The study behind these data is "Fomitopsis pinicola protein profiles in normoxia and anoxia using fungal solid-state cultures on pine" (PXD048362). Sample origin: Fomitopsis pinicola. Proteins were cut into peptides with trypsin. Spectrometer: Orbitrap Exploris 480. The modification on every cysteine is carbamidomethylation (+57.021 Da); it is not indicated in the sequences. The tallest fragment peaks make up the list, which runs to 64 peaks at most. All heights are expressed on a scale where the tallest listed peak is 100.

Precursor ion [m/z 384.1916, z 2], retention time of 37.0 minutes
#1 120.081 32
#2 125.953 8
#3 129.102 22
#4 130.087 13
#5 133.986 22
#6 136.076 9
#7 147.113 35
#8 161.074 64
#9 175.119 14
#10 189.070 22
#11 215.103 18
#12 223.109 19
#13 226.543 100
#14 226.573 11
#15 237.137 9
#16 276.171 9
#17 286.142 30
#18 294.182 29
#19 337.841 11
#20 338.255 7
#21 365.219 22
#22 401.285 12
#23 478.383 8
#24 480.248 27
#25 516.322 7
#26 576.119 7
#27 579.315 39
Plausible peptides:
* GMVDAFK (prob. 99%)
Modifications: none | Elemental formula: C34H54N8O10S | Calculated mass: 766.3684 Da | Mass error: +0.4 ppm | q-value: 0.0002 | Neutral mass: 766.369 Da
Ions assigned:
120.081 → Imm-F
129.102 → y1-H2O
130.087 → y1-NH3
147.113 → y1
161.074 → a2
189.070 → b2
215.103 → internal VD
276.171 → y2-H2O
286.142 → internal VDA
294.182 → y2
365.219 → y3
480.248 → y4
579.315 → y5